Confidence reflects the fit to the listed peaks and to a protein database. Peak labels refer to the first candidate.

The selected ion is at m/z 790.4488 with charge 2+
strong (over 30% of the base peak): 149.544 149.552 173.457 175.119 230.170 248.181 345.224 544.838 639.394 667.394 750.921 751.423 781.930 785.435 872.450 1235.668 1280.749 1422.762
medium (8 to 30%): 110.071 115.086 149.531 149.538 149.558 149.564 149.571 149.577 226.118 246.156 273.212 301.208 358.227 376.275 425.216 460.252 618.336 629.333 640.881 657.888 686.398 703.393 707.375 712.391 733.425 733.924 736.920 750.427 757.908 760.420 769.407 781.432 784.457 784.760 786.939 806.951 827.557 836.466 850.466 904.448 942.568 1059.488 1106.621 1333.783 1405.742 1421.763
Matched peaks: 175.119 (y1), 345.224 (y3), 460.252 (y4), 358.227 (b1), 1235.668 (b6), 618.336 (b6^2+), 703.393 (b8^2+), 781.432 (parent-H2O^2+), 781.930 (parent-NH3^2+), 230.170 (whole tag)
Putative peptide: [+229.1629]-QFK[+229.1629]EEDGLR
Match probability: 0.90
Not ruled out: none in contention
PTMs: a TMT 6/10/11-plex tag on the N-terminus and a TMT 6/10/11-plex tag on K3 | Molecular formula: C64[13C]8H116N16[15N]2O21 | Share of listed intensity explained: 24% | Bonds covered: 4 of 8 | Organism: Homo sapiens | Residues whose order the peaks leave open: F2-E5, G7-L8

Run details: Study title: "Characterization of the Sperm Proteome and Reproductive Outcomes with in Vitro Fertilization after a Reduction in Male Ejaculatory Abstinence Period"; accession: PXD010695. Derived from Homo sapiens. Recorded for this sample: material: sperm from semen; clinical group: normal. The enzyme used for digestion was trypsin. Acquisition details: instrument Orbitrap Fusion, fragmentation HCD.